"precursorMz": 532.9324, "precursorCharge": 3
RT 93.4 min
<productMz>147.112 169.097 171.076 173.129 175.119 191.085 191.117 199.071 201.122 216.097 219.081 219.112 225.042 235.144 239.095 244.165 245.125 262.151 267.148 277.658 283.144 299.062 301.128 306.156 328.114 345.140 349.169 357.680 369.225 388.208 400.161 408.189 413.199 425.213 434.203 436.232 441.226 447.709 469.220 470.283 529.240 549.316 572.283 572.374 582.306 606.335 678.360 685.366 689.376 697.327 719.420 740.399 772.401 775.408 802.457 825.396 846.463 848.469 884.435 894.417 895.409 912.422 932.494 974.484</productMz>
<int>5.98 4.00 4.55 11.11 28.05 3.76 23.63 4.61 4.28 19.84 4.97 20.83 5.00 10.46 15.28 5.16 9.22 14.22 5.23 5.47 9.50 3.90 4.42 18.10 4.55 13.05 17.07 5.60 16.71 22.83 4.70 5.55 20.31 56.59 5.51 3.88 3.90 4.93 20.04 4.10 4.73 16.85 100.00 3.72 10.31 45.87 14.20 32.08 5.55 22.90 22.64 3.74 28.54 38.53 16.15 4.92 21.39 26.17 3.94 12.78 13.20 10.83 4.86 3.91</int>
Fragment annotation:
ion	m/z
y1 +R	175.12
y2 +S	262.15
y3 +Y	425.21
y4 +F	572.28
y5 +L	685.37
y6 +S	772.40
b2 +PA	169.10
b3 +H	306.16
b4 +Y	469.22
b5 +L	582.31
b6 +D	697.33
b6^2	349.17
b7 +Q	825.40
b7^2	413.20
b8 +S	912.42
y2-17	245.13
y3-17	408.19
b8-18	894.42
b8-18^2	447.71
a4	441.23
internal SL-28	173.13
internal SL	201.12
internal QS	216.10
internal HY	301.13
internal HYLD	529.24
Likeliest peptide: PAHYLDQSLFYSR (confidence 99%)
Chemical formula: C74H105N19O21
Theoretical neutral mass: 1595.7732 Da
Precursor error: +1.3 ppm
Backbone bonds with an ion: 11 of 12
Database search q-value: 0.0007
Protein match: Oligoendopeptidase F (B9G79_01560, A0A1Z3ND22)
Protein positions: 247-259
Observed mass: 1595.775 Da

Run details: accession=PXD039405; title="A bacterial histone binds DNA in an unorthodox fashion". Conditions of this sample: organism: Bdellovibrio bacteriovorus; material: cells; extract: whole cell extract; method: Q Exactive, HCD, 120 min gradient. Proteins were cut into peptides with trypsin. Precursors were fragmented using HCD.